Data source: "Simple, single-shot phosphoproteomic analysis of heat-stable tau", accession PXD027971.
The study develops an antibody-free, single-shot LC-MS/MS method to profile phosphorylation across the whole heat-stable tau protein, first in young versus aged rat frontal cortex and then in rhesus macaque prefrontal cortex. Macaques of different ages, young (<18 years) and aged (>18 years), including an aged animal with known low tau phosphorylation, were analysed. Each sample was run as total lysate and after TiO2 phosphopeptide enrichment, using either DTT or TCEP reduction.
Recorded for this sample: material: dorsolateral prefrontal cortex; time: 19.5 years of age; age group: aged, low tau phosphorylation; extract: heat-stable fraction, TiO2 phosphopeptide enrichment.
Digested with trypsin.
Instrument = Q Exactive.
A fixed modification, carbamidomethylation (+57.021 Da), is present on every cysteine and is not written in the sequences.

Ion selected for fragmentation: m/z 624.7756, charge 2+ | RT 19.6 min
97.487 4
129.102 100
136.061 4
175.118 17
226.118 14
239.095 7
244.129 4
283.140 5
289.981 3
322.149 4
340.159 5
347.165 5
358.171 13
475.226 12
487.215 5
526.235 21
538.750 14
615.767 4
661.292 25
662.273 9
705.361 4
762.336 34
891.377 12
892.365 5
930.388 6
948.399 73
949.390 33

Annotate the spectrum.
175.118 (y1), 244.129 (int(DK)), 283.140 (b3-H2O), 340.159 (b4-H2O), 347.165 (y3), 358.171 (b4), 475.226 (y4), 487.215 (b5), 538.750 (y10 2+), 615.767 (prec-H2O 2+), 661.292 (y6), 762.336 (y7), 891.377 (y8), 930.388 (y9-H2O), 948.399 (y9)

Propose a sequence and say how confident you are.
GDKGETGEQGDR
Reliability: very strong

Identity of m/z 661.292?
You are looking at y6 at m/z 661.292, which corresponds to the last 6 residues (GEQGDR), charge 1+.

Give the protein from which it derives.
Collagen alpha-1(I) chain (Col1a1, P02454, Rattus norvegicus), residues 1083 to 1094; it is shared, with other genes numbering 1.